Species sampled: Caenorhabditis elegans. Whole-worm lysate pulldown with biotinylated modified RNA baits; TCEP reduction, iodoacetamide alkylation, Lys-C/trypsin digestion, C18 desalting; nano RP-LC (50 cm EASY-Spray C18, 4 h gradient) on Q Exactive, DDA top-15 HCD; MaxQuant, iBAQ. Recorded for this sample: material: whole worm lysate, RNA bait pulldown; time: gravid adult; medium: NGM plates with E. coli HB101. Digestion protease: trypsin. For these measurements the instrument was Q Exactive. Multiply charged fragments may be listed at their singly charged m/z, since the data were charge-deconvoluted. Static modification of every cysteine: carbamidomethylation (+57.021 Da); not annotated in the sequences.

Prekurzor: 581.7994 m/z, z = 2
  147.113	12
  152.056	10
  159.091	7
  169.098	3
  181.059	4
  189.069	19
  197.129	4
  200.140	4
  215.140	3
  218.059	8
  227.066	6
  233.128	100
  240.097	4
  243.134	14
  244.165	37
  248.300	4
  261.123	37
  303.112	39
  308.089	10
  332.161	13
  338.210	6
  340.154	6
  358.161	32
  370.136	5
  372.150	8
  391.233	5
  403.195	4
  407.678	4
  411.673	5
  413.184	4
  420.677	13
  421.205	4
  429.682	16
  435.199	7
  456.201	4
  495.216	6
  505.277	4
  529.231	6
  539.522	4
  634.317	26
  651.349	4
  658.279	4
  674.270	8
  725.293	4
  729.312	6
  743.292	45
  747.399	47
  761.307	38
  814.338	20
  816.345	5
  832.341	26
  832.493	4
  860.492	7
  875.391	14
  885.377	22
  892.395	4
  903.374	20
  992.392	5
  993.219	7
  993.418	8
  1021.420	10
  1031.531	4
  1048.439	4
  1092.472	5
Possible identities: {"MGNLLENFPK": "99%"}
Mods: none; Error: -0.8 ppm; Share of listed intensity explained: 24%; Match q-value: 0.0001; From protein: F-box domain-containing protein (CELE_Y32B12B.2, Q9XX35); Residues: 277-286; Measured neutral mass: 1161.584 Da
Annotation:
ion	m/z
y1+	147.113
y2+	244.165
y3+	391.233
y4+	505.277
y5+	634.317
y6+	747.399
y7+	860.492
b2+	189.069
b3+	303.112